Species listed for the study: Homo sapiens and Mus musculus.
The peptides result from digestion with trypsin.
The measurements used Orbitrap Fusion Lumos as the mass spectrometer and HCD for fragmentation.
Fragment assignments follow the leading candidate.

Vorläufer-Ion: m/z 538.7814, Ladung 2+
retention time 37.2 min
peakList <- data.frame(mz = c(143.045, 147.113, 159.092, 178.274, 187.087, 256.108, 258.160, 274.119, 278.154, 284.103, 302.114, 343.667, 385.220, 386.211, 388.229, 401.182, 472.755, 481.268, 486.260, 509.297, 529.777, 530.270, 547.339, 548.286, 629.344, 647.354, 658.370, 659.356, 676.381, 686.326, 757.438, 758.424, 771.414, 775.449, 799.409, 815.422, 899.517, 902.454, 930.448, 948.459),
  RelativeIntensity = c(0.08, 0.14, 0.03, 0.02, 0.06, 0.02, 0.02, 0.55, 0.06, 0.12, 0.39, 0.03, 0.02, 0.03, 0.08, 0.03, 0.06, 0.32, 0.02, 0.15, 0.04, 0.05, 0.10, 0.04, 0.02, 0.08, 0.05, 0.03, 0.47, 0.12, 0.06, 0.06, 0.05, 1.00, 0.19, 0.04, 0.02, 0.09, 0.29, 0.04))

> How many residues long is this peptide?
8 amino acid residues.

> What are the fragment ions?
  147.113 y1+ +K
  278.154 y2+ +M
  547.339 y4+ +RL
  676.381 y5+ +E
  775.449 y6+ +V
  388.229 y6++
  481.268 y7++ +W
  302.114 b2+ +DW
  401.182 b3+ +V
  686.326 b5+ +ER
  343.667 b5++
  799.409 b6+ +L
  930.448 b7+ +M
  658.370 y5-H2O+
  659.356 y5-NH3+
  757.438 y6-H2O+
  758.424 y6-NH3+
  472.755 y7-NH3++
  284.103 b2-H2O+
  274.119 a2+
  771.414 a6+
  902.454 a7+
  529.777 precursor-H2O++
  530.270 precursor-NH3++
  385.220 int(VER)
  159.092 imm W

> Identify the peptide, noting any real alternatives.
- DWVERLMK | very high, 99%

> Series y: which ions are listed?
y1, y2, y4, y5, y6 and y7.

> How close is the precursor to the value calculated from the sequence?
The calculated m/z comes out at 538.7815, for an error of -0.2 ppm.

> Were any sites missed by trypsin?
Missed sites: 1, after R5.